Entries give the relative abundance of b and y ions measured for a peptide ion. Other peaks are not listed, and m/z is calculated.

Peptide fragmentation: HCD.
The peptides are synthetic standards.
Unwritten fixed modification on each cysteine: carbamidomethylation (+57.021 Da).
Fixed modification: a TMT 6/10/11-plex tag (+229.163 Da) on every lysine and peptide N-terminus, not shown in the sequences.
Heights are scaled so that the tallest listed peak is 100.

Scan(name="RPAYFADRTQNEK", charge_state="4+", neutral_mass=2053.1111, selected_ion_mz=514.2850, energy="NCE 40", msms={
    595.820: (100, "y8++"),
    525.782: (87, "b7++"),
    376.276: (68, "y1"),
    669.354: (64, "y9++"),
    619.361: (36, "y3"),
    502.788: (32, "y6++"),
    505.318: (30, "y2"),
    848.468: (25, "y5"),
    750.886: (24, "y10++"),
    560.301: (23, "y7++"),
    834.931: (21, "y12++"),
    193.639: (19, "b1++"),
    432.750: (19, "b5++"),
    468.269: (19, "b6++"),
    654.357: (15, "b9++"),
    386.271: (14, "b1"),
    359.216: (13, "b4++"),
    839.929: (13, "b12++"),
    786.404: (11, "y11++"),
    1050.557: (10, "b7"),
    277.684: (9, "b3++"),
    775.407: (9, "b11++"),
    402.891: (7, "b8+++"),
    517.274: (7, "b11+++"),
    718.386: (7, "b10++"),
    436.573: (5, "b9+++")
})

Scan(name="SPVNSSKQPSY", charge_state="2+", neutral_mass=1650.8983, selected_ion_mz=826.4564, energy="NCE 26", msms={
    643.877: (100, "b8++"),
    317.202: (50, "b1"),
    1335.711: (32, "y10"),
    735.919: (27, "b10++"),
    668.359: (17, "y10++"),
    579.848: (13, "b7++"),
    366.166: (12, "y3"),
    513.323: (9, "b3"),
    1286.747: (8, "b8"),
    627.366: (7, "b4"),
    938.514: (7, "y6"),
    1025.547: (7, "y7"),
    1139.589: (7, "y8"),
    851.482: (5, "y5"),
    714.398: (4, "b5"),
    692.403: (3, "b9++"),
    801.430: (3, "b6"),
    1158.688: (3, "b7"),
    269.113: (2, "y2"),
    494.225: (2, "y4"),
    1238.658: (1, "y9")
})

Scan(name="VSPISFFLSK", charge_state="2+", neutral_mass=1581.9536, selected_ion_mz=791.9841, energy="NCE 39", msms={
    329.239: (100, "b1"),
    416.271: (97, "b2"),
    463.308: (59, "y2"),
    376.276: (50, "y1"),
    723.460: (46, "y4"),
    576.392: (40, "y3"),
    957.561: (37, "y6"),
    1167.698: (37, "y8"),
    1254.729: (30, "y9"),
    713.440: (28, "b5"),
    870.529: (28, "y5"),
    626.407: (23, "b4"),
    860.508: (17, "b6"),
    1007.576: (17, "b7"),
    1120.660: (9, "b8"),
    627.868: (6, "y9++"),
    1207.692: (6, "b9"),
    1070.645: (5, "y7"),
    584.352: (4, "y8++"),
    513.323: (3, "b3")
})

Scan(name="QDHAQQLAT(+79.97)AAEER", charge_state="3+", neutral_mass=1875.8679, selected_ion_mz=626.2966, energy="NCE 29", msms={
    469.238: (100, "b6++"),
    405.209: (59, "b5++"),
    525.780: (43, "b7++"),
    305.661: (24, "b3++"),
    561.299: (23, "b8++"),
    341.180: (19, "b4++"),
    610.315: (18, "b3"),
    304.162: (17, "y2"),
    575.278: (16, "y5"),
    175.119: (15, "y1"),
    504.241: (15, "y4"),
    681.352: (15, "b4"),
    473.256: (7, "b2"),
    809.410: (7, "b5"),
    827.329: (7, "y7"),
    433.204: (6, "y3"),
    940.414: (6, "y8"),
    756.292: (4, "y6"),
    358.229: (3, "b1"),
    470.710: (2, "y8++"),
    534.740: (2, "y9++"),
    598.769: (2, "y10++"),
    634.288: (2, "y11++"),
    702.817: (2, "y12++"),
    787.364: (2, "b12++"),
    722.843: (1, "b11++"),
    937.469: (1, "b6")
})

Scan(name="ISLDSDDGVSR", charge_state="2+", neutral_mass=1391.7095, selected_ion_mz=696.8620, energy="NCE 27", msms={
    418.241: (100, "y4"),
    533.268: (56, "y5"),
    658.397: (49, "b4"),
    735.327: (45, "y7"),
    975.483: (44, "b7"),
    860.456: (37, "b6"),
    343.254: (29, "b1"),
    1050.470: (19, "y10"),
    175.119: (16, "y1"),
    430.286: (9, "b2"),
    1032.505: (6, "b8"),
    1131.573: (6, "b9"),
    543.370: (5, "b3"),
    850.354: (5, "y8"),
    1218.605: (5, "b10"),
    262.151: (3, "y2"),
    963.438: (3, "y9"),
    648.295: (2, "y6"),
    745.429: (2, "b5")
})

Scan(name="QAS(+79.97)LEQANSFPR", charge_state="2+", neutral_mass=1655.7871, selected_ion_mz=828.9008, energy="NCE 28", msms={
    358.229: (100, "b1"),
    429.266: (54, "b2"),
    819.411: (54, "y7"),
    1061.537: (45, "y9"),
    272.172: (43, "y2"),
    948.453: (25, "y8"),
    691.352: (24, "y6"),
    175.119: (23, "y1"),
    620.315: (21, "y5"),
    419.240: (16, "y3"),
    506.272: (14, "y4"),
    838.391: (14, "b5"),
    966.450: (6, "b6"),
    1037.487: (5, "b7")
})

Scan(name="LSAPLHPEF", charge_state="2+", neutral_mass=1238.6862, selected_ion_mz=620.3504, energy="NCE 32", msms={
    711.460: (100, "b5"),
    392.182: (71, "y3"),
    848.519: (71, "b6"),
    501.323: (32, "b3"),
    424.763: (22, "b6++"),
    537.811: (15, "b8++"),
    598.376: (9, "b4"),
    430.286: (7, "b2"),
    343.254: (6, "b1"),
    295.129: (5, "y2"),
    529.241: (4, "y4"),
    473.290: (2, "b7++"),
    166.086: (1, "y1"),
    739.377: (1, "y6"),
    897.446: (1, "y8")
})

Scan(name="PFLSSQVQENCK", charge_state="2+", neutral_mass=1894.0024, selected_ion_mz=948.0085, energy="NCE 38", msms={
    474.291: (100, "b2"),
    587.375: (60, "b3"),
    650.349: (50, "y3"),
    376.276: (46, "y1"),
    536.306: (40, "y2"),
    889.498: (39, "b6"),
    674.407: (38, "b4"),
    907.451: (30, "y5"),
    779.392: (28, "y4"),
    988.567: (21, "b7"),
    761.440: (19, "b5"),
    1006.519: (17, "y6"),
    1116.625: (12, "b8"),
    1308.641: (12, "y9"),
    1221.609: (10, "y8"),
    327.223: (8, "b1"),
    1245.668: (7, "b9"),
    1134.578: (6, "y7"),
    1421.726: (5, "y10"),
    1359.711: (4, "b10")
})